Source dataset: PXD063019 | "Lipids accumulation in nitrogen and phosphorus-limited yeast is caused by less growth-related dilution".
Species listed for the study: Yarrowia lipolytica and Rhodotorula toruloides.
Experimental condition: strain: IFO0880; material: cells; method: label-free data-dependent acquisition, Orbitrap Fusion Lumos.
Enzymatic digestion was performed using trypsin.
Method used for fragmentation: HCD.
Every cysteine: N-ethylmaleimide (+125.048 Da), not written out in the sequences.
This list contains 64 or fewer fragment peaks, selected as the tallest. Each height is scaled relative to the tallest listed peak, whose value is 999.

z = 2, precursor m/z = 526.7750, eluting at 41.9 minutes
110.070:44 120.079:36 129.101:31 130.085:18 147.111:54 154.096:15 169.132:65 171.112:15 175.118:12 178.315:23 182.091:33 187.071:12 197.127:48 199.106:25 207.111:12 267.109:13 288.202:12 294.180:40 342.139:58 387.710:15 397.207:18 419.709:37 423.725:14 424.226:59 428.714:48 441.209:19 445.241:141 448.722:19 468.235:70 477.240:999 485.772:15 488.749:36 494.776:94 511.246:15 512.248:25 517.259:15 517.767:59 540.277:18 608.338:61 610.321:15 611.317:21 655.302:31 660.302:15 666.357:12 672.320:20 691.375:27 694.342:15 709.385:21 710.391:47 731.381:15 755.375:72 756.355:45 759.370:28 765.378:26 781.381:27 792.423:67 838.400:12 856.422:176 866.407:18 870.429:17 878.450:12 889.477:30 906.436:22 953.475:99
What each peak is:
147.111	y1 +K
294.180	y2 +F
608.338	y6
755.375	y7 +M[Oxidation]
856.422	y8 +T
428.714	y8++
953.475	y9 +P
477.240	y9++
197.127	b2 +VP
759.370	b8
906.436	b9 +F
129.101	y1-H2O
130.085	y1-NH3
691.375	y7-CH4SO
792.423	y8-CH4SO
419.709	y8-H2O++
889.477	y9-CH4SO
445.241	y9-CH4SO++
468.235	y9-H2O++
169.132	a2
494.776	prec-CH4SO++
517.767	prec-H2O++
171.112	int(GL)
199.106	int(PT)
120.079	imm(F)
Possible peptides:
  VPTM[Oxidation]GSGLFK - 99%
Modified residues: oxidation on M4
Elemental formula: C47H77N11O14S
Calculated mass: 1051.5372 Da
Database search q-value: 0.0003
Order not fixed by the main ion series: G5-L8